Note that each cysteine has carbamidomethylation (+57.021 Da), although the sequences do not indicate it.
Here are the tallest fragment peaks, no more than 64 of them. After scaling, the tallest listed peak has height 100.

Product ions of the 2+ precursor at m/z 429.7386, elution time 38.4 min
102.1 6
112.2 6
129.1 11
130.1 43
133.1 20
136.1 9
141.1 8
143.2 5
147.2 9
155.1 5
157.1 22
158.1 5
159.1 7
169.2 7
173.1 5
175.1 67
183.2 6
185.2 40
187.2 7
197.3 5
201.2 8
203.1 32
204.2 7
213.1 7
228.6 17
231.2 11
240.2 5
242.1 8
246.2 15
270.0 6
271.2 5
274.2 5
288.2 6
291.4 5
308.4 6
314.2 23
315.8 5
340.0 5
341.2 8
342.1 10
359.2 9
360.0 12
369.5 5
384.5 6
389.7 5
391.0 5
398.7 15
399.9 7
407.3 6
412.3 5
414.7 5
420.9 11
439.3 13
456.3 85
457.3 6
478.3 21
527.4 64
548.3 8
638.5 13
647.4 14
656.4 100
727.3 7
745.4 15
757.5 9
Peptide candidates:
- TTEAPALR 99%
Monoisotopic mass: 857.4607 Da
Backbone bonds with an ion: 6 of 7
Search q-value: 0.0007
Order taken from the database: L7-R8
Annotation:
157.1: y1-H2O
175.1: y1 or a2
185.2: b2-H2O
203.1: b2
228.6: y4(2+)
288.2: y2
314.2: b3-H2O
359.2: y3
420.9: p-H2O(2+)
439.3: y4-NH3
456.3: y4
457.3: y4 isotope
527.4: y5
656.4: y6
757.5: y7

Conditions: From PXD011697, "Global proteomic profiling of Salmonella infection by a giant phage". Sample organism: Salmonella phage SPN3US. Recorded for this sample: material: cells; medium: M9CA medium with glucose. Cleavage enzyme: trypsin. MS/MS acquired on Orbitrap Fusion Lumos. MS2 resolution: low (0.5 m/z tolerance).